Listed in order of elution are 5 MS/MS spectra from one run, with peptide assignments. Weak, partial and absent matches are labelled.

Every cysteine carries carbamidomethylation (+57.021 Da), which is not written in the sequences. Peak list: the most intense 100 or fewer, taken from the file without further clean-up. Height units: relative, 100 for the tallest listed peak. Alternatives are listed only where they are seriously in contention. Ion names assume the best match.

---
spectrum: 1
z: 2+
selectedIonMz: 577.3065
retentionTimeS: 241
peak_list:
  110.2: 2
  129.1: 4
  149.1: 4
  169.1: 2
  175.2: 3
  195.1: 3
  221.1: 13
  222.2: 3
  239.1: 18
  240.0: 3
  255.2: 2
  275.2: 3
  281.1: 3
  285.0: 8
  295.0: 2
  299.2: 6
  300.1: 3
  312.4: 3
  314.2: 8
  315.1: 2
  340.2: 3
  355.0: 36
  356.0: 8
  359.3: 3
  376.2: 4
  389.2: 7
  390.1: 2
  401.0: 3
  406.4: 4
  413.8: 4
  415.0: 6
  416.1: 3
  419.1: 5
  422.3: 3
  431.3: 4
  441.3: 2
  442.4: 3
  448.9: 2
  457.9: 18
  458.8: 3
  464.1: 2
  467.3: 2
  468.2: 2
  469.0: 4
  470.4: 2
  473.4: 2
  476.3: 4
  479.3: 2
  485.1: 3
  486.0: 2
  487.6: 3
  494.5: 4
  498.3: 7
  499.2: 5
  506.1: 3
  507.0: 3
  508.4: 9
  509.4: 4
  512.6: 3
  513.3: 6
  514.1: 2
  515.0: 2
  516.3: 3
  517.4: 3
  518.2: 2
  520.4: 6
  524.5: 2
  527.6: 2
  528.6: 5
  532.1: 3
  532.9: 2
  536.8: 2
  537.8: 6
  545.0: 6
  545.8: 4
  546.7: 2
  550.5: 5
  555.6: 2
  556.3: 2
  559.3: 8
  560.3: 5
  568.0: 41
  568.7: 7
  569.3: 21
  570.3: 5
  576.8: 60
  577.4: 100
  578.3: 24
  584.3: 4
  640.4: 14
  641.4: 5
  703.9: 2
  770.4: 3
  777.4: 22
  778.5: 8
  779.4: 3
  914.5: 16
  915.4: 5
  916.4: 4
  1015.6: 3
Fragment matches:
- 175.2: y1 +R
- 359.3: y3 +SP
- 569.3: y5 +PL
- 640.4: y6 +A
- 777.4: y7 +H
- 389.2: y7(2+)
- 914.5: y8 +H
- 457.9: y8(2+)
- 1015.6: y9 +T
- 508.4: y9(2+)
- 239.1: b2 +HT
- 376.2: b3 +H
- 513.3: b4 +H
- 584.3: b5 +A
- 255.2: y2-NH3
- 221.1: b2-H2O
- 556.3: a5
- 568.0: precursor-H2O(2+)
- 570.3: y5 iso1
- 641.4: y6 iso1
- 778.5: y7 iso1
- 915.4: y8 iso1
Putative peptide: HTHHAPLSPR picked at isotope +1 (near certain, 99%)
Protein's organism: Homo sapiens
Measured neutral mass: 1152.598 Da (M+1 peak)

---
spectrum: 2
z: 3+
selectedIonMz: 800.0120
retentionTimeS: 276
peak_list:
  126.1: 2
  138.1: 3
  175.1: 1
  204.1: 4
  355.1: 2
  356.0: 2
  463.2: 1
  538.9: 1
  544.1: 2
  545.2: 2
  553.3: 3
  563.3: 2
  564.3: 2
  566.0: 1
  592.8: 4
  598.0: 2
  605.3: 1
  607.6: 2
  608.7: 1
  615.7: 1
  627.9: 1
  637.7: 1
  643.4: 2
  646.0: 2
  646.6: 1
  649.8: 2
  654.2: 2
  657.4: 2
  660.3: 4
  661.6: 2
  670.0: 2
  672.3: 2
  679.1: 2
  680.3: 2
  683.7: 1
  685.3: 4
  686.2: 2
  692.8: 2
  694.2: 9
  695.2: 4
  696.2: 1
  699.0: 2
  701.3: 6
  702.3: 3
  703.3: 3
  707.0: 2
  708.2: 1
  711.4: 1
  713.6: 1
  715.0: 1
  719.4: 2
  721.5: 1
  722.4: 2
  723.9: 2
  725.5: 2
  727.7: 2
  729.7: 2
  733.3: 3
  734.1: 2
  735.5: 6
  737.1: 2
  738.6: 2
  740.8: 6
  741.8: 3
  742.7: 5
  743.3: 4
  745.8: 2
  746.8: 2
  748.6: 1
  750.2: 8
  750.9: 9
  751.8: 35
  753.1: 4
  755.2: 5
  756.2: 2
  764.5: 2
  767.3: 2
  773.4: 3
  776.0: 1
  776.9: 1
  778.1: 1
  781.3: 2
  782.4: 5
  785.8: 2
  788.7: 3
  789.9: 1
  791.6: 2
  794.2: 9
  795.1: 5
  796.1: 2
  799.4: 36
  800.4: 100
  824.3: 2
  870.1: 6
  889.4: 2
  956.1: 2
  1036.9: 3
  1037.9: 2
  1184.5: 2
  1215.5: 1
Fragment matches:
- 175.1: y1 +R
- 889.4: y7
- 694.2: y12(2+)
- 870.1: y16(2+)
- 660.3: b6
- 1184.5: b12
- 592.8: b12(2+)
- 755.2: b15(2+) +STH
- 794.2: precursor-H2O(3+)
Putative peptide: GHGHRN[Deamidated]GTGHGN[Deamidated]STHHGPEYMR (likely, 65%)
Measured neutral mass: 2397.014 Da

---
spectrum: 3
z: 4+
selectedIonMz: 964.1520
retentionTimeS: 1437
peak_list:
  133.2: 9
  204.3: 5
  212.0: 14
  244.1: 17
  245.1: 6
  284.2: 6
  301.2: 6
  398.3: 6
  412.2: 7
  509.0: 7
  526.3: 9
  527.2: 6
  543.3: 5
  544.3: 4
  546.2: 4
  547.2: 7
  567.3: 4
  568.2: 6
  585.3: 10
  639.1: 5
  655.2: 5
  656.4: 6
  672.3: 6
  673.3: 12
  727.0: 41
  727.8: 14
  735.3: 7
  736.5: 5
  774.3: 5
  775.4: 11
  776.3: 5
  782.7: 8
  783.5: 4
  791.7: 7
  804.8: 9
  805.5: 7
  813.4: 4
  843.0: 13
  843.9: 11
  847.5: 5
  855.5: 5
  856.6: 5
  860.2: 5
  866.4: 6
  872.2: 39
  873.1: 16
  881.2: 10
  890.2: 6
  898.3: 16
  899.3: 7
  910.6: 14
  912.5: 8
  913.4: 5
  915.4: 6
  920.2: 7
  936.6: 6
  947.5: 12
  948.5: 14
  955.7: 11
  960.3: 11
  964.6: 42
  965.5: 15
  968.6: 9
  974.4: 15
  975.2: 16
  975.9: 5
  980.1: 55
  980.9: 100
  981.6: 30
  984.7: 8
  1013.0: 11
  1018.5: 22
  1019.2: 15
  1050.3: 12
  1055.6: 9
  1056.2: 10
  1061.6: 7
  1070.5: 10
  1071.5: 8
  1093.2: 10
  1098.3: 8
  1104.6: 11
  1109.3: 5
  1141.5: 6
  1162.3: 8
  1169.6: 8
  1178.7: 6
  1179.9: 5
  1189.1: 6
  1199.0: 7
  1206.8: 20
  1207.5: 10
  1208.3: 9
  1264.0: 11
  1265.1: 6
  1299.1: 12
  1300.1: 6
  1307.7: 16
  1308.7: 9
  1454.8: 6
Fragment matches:
- 546.2: y4
- 775.4: y6 +ND
- 912.5: y7 +H
- 1070.5: y9 +GT
- 1169.6: y10 +V
- 585.3: y10(2+)
- 727.0: y13(2+) +PGE
- 855.5: y15(2+) +KE
- 984.7: y17(2+) +EE
- 1206.8: y21(2+)
- 804.8: y21(3+)
- 1264.0: y22(2+) +N[Deamidated]
- 1307.7: y23(2+) +S
- 872.2: y23(3+)
- 980.1: y26(3+) +PNI
- 1018.5: y27(3+) +D
- 244.1: b2 +DQ
- 301.2: b3 +G
- 673.3: b6 +NQ[Deamidated]E
- 526.3: b5-H2O
- 655.2: b6-H2O
- 898.3: b8-H2O
- 1104.6: y19-H2O(2+) or y29(3+)
- 776.3: y6 iso1
- 913.4: y7 iso1
- 1071.5: y9 iso1
Putative peptide: DQGNQ[Deamidated]EQDPNISN[Deamidated]GEEEEEKEPGEVGTHNDNQER (toss-up, 40%); DQGN[Deamidated]QEQDPNISN[Deamidated]GEEEEEKEPGEVGTHNDNQER (long shot, 25%); DQGNQEQDPNISN[Deamidated]GEEEEEKEPGEVGTHNDNQER picked at isotope +1 (long shot, 10%); DQGNQEQDPN[Deamidated]ISN[Deamidated]GEEEEEKEPGEVGTHNDNQER (long shot, 5%)
Measured neutral mass: 3852.579 Da

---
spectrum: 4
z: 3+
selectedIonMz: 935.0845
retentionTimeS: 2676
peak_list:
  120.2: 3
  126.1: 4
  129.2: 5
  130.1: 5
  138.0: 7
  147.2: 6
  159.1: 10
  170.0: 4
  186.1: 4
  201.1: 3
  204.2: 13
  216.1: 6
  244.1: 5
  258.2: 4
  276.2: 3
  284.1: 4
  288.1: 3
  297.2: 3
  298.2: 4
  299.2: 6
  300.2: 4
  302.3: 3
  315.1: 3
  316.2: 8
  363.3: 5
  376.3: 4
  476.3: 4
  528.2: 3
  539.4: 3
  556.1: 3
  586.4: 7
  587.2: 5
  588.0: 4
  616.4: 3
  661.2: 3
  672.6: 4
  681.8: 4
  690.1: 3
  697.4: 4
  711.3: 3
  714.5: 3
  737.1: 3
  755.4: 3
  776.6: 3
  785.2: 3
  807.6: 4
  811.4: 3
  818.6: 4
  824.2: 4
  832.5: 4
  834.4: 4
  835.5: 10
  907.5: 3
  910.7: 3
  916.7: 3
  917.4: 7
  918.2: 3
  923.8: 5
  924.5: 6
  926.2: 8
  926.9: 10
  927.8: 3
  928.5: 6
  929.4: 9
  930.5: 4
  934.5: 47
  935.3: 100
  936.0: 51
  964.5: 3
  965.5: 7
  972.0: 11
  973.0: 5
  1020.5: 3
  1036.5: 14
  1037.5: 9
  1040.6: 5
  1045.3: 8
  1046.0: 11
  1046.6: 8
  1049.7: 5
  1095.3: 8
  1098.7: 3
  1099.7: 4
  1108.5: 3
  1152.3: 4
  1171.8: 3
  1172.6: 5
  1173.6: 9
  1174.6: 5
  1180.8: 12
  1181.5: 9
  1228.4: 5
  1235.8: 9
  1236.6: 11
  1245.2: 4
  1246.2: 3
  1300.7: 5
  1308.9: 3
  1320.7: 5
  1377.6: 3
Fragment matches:
- 147.2: y1 +K
- 376.3: y3 +TQ
- 539.4: y4 +Y
- 928.5: y7 +HN[Deamidated]H
- 690.1: y11(2+)
- 755.4: y12(2+) +M
- 972.0: y16(2+)
- 1045.3: y17(2+) +F
- 1095.3: y18(2+) +V
- 1152.3: y19(2+) +N
- 1180.8: y20(2+) +G
- 1308.9: y22(2+) +Q[Deamidated]Q
- 316.2: b2 +WQ[Deamidated]
- 714.5: b6
- 1108.5: b9 +FSC
- 258.2: y2-NH3
- 1171.8: y20-H2O(2+)
- 288.1: a2
- 120.2: immonium F
- 159.1: immonium W
Putative peptide: WQ[Deamidated]QGNVFSCSVMHEALHN[Deamidated]HYTQK (long shot, 30%); WQQ[Deamidated]GNVFSCSVMHEALHN[Deamidated]HYTQK (long shot, 30%); WQQGN[Deamidated]VFSCSVMHEALHN[Deamidated]HYTQK (long shot, 20%); WQ[Deamidated]QGNVFSCSVMHEALHNHYTQ[Deamidated]K (long shot, 5%)
Measured neutral mass: 2802.232 Da

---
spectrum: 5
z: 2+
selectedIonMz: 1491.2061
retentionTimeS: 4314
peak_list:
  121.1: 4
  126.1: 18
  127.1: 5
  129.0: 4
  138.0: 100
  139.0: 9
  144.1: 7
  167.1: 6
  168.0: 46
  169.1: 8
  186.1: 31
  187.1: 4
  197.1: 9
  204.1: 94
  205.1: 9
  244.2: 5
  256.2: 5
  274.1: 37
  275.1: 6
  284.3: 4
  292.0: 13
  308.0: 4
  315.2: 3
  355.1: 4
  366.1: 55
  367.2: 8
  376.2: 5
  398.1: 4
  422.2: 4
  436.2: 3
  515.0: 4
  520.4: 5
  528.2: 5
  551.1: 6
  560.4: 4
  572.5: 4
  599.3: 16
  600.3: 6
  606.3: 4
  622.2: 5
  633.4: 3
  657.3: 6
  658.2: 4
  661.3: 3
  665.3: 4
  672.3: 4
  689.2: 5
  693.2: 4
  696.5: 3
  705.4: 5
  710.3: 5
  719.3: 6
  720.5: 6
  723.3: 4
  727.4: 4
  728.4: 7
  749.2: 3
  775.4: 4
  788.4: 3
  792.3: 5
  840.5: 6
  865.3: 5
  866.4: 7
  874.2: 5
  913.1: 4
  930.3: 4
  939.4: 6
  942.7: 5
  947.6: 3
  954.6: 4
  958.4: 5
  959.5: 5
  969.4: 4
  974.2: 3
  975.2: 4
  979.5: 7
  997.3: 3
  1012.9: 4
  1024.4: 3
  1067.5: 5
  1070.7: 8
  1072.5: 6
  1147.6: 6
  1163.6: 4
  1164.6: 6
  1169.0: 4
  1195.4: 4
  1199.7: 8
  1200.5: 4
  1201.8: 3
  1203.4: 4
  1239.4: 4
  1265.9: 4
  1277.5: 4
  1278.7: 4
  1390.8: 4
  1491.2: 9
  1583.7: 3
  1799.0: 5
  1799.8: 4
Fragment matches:
- 244.2: y2 +PK
- 599.3: y5 +PEE
- 727.4: y6 +Q
- 840.5: y7 +L
- 939.4: y8 +V
- 1070.7: y9 +M
- 308.0: b2 +CF
- 422.2: b3 +N
- 551.1: b4 +E
- 622.2: b5 +A
- 723.3: b6 +T
- 355.1: y3-H2O
- 710.3: y6-NH3
- 705.4: b6-H2O
- 865.3: b7-H2O
- 866.4: b7-NH3
- 1164.6: b10-H2O
- 600.3: y5 iso1
Putative peptide: CFNEATCISVPPVDGYVMVLQPEEPK picked at isotope +2 (very likely, 90%)
Protein's organism: Homo sapiens
Measured neutral mass: 2980.398 Da (M+2 peak)

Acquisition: The origin of the sample is Homo sapiens. Conditions of this sample: material: cerebrospinal fluid; clinical group: non-pregnant. Proteins were digested with trypsin. Setup: Orbitrap Fusion Lumos, HCD. Fragment tolerance: 0.5 m/z.